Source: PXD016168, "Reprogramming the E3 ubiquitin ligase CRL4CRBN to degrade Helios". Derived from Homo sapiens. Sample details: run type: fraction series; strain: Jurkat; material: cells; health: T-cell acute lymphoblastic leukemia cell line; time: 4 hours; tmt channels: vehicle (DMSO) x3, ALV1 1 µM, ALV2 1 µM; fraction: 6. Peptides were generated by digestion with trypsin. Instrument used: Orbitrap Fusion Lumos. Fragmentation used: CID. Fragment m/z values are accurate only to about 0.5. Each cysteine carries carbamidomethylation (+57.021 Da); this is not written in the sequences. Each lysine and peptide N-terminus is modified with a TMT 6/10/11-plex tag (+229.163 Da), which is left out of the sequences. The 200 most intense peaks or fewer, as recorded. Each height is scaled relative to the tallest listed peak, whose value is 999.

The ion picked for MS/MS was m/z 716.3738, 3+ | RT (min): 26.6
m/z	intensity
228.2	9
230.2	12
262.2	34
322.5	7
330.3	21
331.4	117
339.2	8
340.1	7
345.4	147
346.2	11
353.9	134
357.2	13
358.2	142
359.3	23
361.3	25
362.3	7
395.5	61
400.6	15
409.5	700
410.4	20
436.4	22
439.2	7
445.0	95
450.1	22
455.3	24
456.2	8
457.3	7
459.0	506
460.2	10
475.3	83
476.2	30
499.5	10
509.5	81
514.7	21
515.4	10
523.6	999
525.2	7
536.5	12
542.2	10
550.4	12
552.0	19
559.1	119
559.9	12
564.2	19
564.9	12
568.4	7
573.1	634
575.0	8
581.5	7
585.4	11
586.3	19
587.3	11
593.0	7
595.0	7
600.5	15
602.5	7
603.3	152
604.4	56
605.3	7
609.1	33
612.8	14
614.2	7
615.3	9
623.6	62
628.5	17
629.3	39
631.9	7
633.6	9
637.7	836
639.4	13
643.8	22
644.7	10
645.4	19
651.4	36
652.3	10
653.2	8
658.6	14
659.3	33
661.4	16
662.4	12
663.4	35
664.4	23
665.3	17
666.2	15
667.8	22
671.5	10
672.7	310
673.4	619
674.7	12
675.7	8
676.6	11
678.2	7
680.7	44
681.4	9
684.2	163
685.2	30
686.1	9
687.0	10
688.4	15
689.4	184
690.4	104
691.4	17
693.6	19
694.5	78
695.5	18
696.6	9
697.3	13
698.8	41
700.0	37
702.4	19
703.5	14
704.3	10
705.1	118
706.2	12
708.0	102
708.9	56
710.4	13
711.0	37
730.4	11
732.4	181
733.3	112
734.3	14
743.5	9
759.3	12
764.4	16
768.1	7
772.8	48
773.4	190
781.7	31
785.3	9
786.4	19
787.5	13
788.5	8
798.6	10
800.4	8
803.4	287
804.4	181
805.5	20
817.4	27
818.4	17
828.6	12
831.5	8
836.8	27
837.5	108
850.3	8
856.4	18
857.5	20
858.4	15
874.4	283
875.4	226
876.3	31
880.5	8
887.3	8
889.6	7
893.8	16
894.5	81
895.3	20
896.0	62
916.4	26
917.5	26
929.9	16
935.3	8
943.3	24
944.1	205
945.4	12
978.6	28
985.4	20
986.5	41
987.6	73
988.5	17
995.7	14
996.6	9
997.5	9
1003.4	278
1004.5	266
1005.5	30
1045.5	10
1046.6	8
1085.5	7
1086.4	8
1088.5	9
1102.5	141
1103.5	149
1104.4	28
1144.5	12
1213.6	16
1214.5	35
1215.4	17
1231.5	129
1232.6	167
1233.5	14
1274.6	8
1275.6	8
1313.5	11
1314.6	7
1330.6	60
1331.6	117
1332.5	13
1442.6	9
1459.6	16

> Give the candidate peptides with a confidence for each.
QPPHQVEVEAAEQNVSR (99%)

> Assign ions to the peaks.
262.2: y2, 330.3: a1, 345.4: b4++, 358.2: b1, 359.3: b1 M+1, 361.3: y3, 362.3: y3 M+1, 409.5: b5++, 455.3: b2, 456.2: b2 M+1, 459.0: b6++, 475.3: y4, 476.2: y4 M+1, 523.6: b7++, 573.1: b8++, 603.3: y5, 604.4: y5 M+1, 637.7: b9++, 672.7: b10++, 689.4: b4, 690.4: b4 M+1, 732.4: y6, 733.3: y6 M+1, 803.4: y7, 804.4: y7 M+1, 817.4: b5, 818.4: b5 M+1, 874.4: y8, 916.4: b6, 1003.4: y9, 1102.5: y10, 1214.5: y11-NH3, 1215.4: y11-NH3 M+1, 1231.5: y11, 1330.6: y12